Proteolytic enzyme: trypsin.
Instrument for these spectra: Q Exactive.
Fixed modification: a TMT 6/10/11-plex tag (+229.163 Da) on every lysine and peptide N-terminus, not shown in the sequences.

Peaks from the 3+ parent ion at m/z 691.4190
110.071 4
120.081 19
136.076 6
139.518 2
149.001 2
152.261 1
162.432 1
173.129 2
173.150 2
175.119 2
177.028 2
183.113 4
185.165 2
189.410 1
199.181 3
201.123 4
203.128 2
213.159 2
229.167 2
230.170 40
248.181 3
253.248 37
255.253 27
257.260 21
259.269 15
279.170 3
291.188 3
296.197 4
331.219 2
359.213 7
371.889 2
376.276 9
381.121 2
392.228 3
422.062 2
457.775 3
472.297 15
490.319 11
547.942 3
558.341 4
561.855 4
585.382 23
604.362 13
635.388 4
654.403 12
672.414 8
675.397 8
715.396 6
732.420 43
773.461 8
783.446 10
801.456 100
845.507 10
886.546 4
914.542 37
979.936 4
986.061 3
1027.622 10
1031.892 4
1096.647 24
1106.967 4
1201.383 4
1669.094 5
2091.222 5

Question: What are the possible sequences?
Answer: EIISEILSLLGANNK, confident, 99%

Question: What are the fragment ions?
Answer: 173.13 is IS-CO internal, 183.11 is IS-H2O internal, 201.12 is IS internal, 230.17 is tag ion, 331.22 is a1, 359.21 is b1, 376.28 is y1, 472.30 is b2, 490.32 is y2, 585.38 is b3, 604.36 is y3, 654.40 is b4-H2O, 672.41 is b4, 675.40 is y4, 715.40 is y5-NH3, 732.42 is y5, 773.46 is a5, 783.45 is b5-H2O, 801.46 is b5, 845.51 is y6, 886.55 is a6, 914.54 is b6, 1027.62 is b7, 1096.65 is b8-H2O

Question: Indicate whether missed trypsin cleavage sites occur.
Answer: The peptide contains none.

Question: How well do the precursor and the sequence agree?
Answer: Theoretical m/z = 691.4171, thus error = +2.8 ppm.